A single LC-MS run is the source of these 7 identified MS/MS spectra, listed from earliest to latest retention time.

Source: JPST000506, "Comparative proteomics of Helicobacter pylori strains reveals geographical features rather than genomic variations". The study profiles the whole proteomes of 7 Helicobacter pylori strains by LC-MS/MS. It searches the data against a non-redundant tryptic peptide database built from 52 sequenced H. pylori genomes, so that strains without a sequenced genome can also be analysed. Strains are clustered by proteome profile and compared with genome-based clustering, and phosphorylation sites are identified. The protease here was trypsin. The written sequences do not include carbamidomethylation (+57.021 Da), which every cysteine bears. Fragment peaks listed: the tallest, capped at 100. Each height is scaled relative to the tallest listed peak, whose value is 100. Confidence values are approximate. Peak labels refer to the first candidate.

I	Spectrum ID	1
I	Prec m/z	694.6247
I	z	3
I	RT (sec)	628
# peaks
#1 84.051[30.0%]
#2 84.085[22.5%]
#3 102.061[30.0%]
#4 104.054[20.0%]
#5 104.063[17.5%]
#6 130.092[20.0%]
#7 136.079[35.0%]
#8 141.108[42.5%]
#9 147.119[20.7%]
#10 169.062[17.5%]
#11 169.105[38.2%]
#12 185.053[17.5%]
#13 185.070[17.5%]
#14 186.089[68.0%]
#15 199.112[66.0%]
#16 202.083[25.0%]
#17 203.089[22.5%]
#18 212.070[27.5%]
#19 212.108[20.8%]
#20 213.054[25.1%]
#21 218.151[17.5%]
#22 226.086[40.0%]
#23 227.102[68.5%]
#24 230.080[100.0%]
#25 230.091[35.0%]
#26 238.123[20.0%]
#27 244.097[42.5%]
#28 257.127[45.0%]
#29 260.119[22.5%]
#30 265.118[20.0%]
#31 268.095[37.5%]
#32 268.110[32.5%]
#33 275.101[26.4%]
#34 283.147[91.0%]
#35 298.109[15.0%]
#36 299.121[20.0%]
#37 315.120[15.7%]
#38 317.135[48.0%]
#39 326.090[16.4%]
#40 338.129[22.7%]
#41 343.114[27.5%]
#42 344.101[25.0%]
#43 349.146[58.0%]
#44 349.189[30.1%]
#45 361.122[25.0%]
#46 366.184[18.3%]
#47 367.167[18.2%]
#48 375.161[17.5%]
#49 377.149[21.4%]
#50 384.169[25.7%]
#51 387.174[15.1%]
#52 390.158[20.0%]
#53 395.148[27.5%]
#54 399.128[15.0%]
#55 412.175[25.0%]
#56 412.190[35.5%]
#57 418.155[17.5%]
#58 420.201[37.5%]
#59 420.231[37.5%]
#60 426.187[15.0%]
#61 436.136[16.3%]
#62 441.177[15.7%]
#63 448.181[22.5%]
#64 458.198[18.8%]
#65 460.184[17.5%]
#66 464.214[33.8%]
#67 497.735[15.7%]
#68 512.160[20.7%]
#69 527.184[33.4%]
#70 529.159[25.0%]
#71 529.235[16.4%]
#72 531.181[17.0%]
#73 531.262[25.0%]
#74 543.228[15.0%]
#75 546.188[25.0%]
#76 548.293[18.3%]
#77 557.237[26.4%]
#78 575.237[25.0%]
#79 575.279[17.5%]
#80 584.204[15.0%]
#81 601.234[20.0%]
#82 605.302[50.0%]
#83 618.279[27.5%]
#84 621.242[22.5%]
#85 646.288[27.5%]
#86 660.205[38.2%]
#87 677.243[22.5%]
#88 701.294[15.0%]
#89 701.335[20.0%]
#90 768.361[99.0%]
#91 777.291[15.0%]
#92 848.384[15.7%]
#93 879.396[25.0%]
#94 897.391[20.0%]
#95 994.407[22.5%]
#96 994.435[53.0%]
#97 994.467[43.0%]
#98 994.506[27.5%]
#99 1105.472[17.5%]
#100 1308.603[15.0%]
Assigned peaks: {"b(2)": 230.080, "y(7)": 768.361, "int. YGQ": 349.146, "y(6)": 605.302, "int. GQA": 257.127, "y(9)": 994.467, "b(6)-NH3": 660.205, "y(4)": 420.231, "int. PANE": 412.190, "y(3)": 349.189, "b(2)-H2O": 212.070, "b(3)-H2O": 343.114, "y(17) 3+": 618.279, "y(12)-NH3 2+": 646.288, "b(2)-NH3": 213.054, "a(2)": 202.083, "y(8)-H2O": 879.396, "b(3)-NH3": 344.101, "b(3)": 361.122, "b(5)-NH3": 529.159, "y(5)-NH3": 531.262, "b(5)": 546.188, "b(6)": 677.243, "imm(M)": 104.054, "y(8)": 897.391, "y(5)": 548.293, "y(2)": 218.151, "y(10)-H2O": 1105.472, "y(9) 2+": 497.735, "y(12)": 1308.603}
First choice: DNMQGMPANEPEYGQAMAK (99%)
Chemical formula: C85H132N24O31S3 | Theoretical neutral mass: 2080.8652 Da

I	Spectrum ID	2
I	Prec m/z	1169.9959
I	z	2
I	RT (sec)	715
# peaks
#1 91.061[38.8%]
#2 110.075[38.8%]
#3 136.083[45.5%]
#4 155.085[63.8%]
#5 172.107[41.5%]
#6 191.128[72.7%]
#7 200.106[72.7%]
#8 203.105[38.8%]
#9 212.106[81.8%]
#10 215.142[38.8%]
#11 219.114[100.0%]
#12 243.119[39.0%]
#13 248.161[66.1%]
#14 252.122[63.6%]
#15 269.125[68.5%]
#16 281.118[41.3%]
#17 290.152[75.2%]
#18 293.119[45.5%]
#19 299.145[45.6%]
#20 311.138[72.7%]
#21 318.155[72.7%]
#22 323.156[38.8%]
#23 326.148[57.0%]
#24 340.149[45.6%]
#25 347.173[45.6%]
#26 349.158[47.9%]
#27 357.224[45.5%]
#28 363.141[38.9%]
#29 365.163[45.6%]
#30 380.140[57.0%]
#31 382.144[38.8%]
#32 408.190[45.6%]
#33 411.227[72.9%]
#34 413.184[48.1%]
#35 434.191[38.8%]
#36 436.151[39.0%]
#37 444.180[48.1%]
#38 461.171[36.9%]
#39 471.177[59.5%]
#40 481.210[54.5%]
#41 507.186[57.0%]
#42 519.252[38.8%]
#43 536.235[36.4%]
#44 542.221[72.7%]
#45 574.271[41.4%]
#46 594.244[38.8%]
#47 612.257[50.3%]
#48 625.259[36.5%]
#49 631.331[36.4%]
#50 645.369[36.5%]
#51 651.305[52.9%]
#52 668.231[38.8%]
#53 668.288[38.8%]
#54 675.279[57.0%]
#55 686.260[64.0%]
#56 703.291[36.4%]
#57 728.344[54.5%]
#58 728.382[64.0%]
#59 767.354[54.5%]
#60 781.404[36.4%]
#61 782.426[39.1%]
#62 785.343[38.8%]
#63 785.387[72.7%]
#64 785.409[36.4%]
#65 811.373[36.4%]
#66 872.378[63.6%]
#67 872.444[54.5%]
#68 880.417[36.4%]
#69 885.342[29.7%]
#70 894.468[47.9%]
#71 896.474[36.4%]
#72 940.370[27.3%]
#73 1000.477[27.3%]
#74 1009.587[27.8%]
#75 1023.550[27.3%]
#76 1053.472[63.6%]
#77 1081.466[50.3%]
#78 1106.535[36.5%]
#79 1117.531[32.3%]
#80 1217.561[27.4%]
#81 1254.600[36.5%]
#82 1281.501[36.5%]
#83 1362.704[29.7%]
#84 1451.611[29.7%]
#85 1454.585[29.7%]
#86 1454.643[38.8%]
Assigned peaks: {"y(3)": 411.227, "b(6)": 542.221, "y(7)": 785.387, "y(2)": 248.161, "y(6)": 728.344, "y(7)-H2O": 767.354, "y(8)": 872.444, "b(4)": 340.149, "y(4)": 574.271, "y(13)": 1454.643, "y(10)": 1106.535, "y(5)": 631.331, "b(9)": 885.342, "y(11)-NH3": 1217.561, "y(18) 2+": 1000.477}
First choice: APNGSDSQQGYQSFSGPGYYTK (99%)
Chemical formula: C102H143N27O37 | Theoretical neutral mass: 2338.0138 Da

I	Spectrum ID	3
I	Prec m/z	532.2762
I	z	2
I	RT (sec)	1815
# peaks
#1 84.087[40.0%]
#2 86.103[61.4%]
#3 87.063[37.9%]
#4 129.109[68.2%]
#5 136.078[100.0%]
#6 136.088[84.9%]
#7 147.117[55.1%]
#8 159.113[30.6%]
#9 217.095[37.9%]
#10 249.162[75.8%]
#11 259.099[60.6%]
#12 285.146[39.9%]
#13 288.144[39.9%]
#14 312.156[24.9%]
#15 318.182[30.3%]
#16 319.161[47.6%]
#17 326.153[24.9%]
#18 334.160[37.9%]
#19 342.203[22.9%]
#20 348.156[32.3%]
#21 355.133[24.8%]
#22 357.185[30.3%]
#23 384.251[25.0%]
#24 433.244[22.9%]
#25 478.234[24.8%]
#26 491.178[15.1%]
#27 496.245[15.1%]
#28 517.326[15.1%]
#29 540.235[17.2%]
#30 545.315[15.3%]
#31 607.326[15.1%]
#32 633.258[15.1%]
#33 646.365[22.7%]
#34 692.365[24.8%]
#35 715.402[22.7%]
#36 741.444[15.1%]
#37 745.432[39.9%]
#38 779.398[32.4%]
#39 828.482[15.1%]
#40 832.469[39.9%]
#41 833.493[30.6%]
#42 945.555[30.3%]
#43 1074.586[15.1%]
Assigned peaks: {"y(1)": 147.117, "y(3)": 319.161, "b(3)": 285.146, "y(7)": 779.398, "y(6)": 692.365, "y(7)-CH4SO": 715.402, "y(5)": 545.315, "y(8)-CH4SO": 828.482}
First choice: NGLSM[Oxidation]IIDGK (90%)
Chemical formula: C44H78N12O16S | Theoretical neutral mass: 1062.5379 Da | Taxon: Helicobacter pylori

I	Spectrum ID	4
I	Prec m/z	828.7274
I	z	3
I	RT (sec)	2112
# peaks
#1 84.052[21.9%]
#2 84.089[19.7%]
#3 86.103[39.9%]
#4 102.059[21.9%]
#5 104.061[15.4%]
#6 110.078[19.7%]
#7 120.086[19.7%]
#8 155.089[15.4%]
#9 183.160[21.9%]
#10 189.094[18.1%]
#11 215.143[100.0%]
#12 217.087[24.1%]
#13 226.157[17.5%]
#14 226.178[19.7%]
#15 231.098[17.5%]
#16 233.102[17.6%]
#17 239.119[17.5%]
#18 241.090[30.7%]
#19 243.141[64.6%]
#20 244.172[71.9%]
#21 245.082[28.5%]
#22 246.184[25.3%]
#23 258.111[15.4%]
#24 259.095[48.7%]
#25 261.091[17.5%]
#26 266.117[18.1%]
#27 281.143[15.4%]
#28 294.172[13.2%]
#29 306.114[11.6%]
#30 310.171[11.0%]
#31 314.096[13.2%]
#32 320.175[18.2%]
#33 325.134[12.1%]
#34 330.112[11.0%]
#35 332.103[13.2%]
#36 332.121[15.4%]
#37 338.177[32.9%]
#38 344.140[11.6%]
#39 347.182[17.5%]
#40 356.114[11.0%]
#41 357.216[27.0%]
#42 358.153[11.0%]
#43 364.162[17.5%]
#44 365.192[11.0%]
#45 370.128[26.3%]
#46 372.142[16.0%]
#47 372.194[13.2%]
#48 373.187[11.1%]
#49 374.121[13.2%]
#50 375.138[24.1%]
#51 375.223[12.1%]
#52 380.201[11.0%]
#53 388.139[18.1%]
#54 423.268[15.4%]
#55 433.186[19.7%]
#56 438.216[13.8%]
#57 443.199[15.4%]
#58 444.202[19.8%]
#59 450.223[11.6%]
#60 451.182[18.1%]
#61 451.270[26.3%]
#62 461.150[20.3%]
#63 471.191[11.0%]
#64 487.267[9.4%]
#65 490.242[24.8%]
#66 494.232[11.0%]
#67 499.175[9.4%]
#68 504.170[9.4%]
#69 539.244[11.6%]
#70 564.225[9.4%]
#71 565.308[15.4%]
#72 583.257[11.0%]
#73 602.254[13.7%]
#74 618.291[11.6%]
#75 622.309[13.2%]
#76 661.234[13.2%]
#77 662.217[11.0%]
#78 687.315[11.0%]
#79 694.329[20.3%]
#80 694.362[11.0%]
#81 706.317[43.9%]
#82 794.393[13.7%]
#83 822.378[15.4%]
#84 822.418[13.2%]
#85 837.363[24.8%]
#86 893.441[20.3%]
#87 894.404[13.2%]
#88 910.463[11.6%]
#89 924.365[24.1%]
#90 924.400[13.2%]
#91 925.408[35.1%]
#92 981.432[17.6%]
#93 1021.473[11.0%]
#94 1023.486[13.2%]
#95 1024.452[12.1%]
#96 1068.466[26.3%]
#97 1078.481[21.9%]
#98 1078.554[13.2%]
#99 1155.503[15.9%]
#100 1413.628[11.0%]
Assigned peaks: {"y(2)": 244.172, "b(17)-NH3 2+": 925.408, "b(3)": 338.177, "b(4)": 451.270, "y(10)": 1068.466, "b(8)": 893.441, "b(3)-H2O": 320.175, "y(9)": 981.432, "y(2)-H2O": 226.157, "a(4)": 423.268, "b(5)": 565.308, "b(8)-H2O 2+": 438.216, "b(10)": 1078.554, "y(8)": 894.404, "b(7)": 822.418, "y(6)": 618.291, "b(6)": 694.362, "b(9)": 1021.473, "y(5)": 487.267}
First choice: VTHLNEQAQGPIQSSFEMGADPK (99%)
Chemical formula: C106H166N30O37S | Theoretical neutral mass: 2483.1751 Da
Probable co-eluting peptide: LEEEMVSMSEDEVK/2 at m/z 827.85, with y(2) 246.184, y(3) 375.223, y(6) 706.317, y(7) 837.363, y(8) 924.400

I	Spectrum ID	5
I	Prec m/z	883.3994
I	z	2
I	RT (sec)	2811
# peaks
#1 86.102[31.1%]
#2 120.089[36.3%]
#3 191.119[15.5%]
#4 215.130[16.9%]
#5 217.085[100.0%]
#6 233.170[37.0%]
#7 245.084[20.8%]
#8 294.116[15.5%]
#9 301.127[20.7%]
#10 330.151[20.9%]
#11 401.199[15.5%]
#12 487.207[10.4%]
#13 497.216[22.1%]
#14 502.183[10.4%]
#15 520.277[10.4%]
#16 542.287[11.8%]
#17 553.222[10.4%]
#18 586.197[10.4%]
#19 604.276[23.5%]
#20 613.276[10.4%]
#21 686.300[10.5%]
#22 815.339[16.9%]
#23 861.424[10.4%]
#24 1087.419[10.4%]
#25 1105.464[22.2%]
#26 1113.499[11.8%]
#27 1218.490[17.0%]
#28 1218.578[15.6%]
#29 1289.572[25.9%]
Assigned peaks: {"b(2)": 217.085, "y(11)": 1289.572, "y(5)": 604.276, "y(9)": 1105.464, "y(10)": 1218.578, "y(8)-NH3 2+": 487.207, "int. DEEQ": 502.183, "y(9) 2+": 553.222, "y(7)": 861.424, "y(9)-H2O": 1087.419}
First choice: SEIFALDEEQEEAQK (90%)
Chemical formula: C75H116N18O31 | Theoretical neutral mass: 1764.8054 Da | Taxon: Helicobacter pylori

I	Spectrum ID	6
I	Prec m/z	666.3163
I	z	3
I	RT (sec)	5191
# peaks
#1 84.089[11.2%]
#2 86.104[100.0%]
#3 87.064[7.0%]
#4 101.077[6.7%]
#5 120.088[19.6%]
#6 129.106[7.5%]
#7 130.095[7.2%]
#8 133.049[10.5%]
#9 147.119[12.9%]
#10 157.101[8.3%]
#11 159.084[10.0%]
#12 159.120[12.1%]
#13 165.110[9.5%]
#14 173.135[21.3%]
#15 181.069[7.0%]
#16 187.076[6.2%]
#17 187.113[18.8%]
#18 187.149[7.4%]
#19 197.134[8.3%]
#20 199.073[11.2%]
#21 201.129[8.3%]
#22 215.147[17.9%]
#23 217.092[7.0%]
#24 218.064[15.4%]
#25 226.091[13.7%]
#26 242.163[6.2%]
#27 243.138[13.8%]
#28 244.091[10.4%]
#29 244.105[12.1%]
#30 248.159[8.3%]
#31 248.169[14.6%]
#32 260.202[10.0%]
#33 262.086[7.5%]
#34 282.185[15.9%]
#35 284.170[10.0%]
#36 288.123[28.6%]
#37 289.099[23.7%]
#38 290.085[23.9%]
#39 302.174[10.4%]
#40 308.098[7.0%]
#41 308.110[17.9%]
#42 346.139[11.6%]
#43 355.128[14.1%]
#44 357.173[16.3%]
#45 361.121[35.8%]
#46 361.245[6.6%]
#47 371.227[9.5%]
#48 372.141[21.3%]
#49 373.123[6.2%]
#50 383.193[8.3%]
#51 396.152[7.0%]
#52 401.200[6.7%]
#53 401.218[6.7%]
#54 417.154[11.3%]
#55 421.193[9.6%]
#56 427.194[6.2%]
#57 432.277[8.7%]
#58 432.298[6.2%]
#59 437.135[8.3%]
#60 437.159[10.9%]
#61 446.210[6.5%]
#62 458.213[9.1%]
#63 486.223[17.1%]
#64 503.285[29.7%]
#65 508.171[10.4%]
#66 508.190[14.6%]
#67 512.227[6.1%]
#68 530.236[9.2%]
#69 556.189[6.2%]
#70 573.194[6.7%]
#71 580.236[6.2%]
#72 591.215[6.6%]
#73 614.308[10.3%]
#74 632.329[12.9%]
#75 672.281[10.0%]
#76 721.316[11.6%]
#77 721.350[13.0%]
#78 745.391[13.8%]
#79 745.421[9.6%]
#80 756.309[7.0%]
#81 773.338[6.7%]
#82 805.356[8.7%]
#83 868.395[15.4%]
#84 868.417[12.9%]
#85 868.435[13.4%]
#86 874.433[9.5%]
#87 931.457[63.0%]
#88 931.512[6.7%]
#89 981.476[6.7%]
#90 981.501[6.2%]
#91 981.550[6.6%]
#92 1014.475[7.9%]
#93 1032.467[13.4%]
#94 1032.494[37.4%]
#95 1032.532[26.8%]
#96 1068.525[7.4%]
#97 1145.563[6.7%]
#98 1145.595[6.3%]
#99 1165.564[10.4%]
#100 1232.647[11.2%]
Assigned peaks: {"y(6)": 721.350, "y(7)": 868.417, "b(6)": 530.236, "y(4)": 432.277, "y(2)": 248.159, "y(9)": 1068.525, "y(3)": 361.245, "y(8)": 981.501, "b(6)-H2O": 512.227}
First choice: GAICGATSNPSLFCEAITK (90%)
Chemical formula: C84H137N23O29S2 | Theoretical neutral mass: 1995.9394 Da | Taxon: Helicobacter pylori
Probable co-eluting peptide: VSITGELENEIK/2 at m/z 666.35, with y(4) 503.285, y(5) 632.329, y(8) 931.457, y(10) 1145.595

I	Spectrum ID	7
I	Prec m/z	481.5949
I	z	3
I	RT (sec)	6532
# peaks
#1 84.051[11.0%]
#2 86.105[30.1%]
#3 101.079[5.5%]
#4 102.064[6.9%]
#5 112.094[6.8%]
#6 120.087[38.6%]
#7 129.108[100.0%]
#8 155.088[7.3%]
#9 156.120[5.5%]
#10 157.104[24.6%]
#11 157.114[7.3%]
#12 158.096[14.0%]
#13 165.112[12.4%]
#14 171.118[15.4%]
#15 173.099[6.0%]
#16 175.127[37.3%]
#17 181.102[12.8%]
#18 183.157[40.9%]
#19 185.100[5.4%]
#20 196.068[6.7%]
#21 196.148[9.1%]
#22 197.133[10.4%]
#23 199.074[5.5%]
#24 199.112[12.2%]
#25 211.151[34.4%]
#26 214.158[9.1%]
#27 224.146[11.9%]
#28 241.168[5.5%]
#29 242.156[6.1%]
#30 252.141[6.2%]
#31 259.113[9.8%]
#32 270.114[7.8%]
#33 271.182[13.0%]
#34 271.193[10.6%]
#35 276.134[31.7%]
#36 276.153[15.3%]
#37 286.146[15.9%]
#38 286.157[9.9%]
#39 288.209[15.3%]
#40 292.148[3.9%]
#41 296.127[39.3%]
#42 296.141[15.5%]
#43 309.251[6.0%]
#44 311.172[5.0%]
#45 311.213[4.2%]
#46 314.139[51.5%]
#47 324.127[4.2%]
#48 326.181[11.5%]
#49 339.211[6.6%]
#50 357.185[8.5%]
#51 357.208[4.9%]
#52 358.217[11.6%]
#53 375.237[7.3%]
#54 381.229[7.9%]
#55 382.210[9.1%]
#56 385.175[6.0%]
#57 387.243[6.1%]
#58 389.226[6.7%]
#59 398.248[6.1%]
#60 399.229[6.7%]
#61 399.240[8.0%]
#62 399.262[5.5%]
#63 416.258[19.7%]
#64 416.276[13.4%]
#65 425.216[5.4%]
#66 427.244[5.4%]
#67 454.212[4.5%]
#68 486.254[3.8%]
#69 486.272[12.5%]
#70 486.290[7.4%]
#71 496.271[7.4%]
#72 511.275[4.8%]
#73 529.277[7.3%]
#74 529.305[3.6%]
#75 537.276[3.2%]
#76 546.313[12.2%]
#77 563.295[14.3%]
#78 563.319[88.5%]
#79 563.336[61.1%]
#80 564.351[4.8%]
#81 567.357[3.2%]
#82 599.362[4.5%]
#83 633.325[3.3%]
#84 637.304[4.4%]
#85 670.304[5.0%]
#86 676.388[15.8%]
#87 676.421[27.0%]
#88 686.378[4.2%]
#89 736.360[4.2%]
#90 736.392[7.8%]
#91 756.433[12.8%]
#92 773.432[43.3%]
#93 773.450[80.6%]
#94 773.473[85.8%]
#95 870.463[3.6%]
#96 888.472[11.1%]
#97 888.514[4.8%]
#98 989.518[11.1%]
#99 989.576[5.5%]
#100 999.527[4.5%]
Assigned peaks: {"a(2)": 129.108, "y(6)": 773.473, "y(4)": 563.336, "int. PTD": 314.139, "int. PTD-H2O": 296.127, "y(1)": 175.127, "y(5)": 676.421, "b(2)": 157.104, "y(3)": 416.258, "b(3)": 286.146, "y(2)": 288.209, "y(1)-NH3": 158.096, "y(2)-NH3": 271.182, "y(6)-NH3": 756.433, "y(8)-H2O 2+": 486.272, "y(4)-NH3": 546.313, "int. PLF": 358.217, "y(8)": 989.518, "b(4)": 357.185, "y(3)-NH3": 399.240, "y(1)-H2O": 157.114, "int. LFQ": 389.226, "y(6) 2+": 387.243, "y(3)-H2O": 398.248, "int. APTD": 385.175, "b(7)": 670.304, "y(7)": 888.514, "b(5)": 454.212, "int. PLFQI": 599.362, "y(7)-H2O": 870.463, "b(6)-H2O": 537.276}
First choice: GVEAPTDPLFQIR (99%)
Chemical formula: C65H103N17O20 | Theoretical neutral mass: 1441.7565 Da